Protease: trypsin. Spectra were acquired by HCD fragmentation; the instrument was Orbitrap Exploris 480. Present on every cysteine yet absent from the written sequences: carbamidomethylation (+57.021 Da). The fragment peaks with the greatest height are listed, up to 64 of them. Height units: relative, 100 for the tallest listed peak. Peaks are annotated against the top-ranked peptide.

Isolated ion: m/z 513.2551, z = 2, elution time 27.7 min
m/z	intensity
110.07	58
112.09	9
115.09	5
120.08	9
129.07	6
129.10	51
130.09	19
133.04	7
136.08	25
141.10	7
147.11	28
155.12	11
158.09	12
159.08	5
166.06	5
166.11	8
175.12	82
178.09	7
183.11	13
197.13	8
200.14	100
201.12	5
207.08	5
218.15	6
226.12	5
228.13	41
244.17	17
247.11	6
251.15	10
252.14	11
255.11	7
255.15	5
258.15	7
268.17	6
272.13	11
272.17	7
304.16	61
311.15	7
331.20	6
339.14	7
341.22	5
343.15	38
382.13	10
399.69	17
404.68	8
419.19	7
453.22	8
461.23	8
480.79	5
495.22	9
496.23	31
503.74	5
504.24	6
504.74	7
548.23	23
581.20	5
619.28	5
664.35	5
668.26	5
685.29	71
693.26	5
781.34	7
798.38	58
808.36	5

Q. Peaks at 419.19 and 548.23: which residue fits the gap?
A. Measured gap 129.04 versus residue mass 129.04: a match to glutamate (E).

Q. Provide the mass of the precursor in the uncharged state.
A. It is 1024.496 Da, since (m/z − 1.00728) × 2 gives that value.

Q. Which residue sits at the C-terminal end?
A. Residue: arginine (R).

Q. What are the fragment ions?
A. 175.12 y1 +R, 304.16 y2 +E, 419.19 y3 +D, 548.23 y4 +E, 685.29 y5 +H, 343.15 y5^2, 798.38 y6 +I, 399.69 y6^2, 228.13 b2 +NI, 341.22 b3 +I, 158.09 y1-NH3, 668.26 y5-NH3, 200.14 a2, 504.74 p-NH3^2, 251.15 int. IH, 495.22 int. IHED, 110.07 imm H, 112.09 imm R-NH3

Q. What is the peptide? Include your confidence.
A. NIIHEDER (confident, 99%)

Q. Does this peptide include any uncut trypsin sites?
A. None.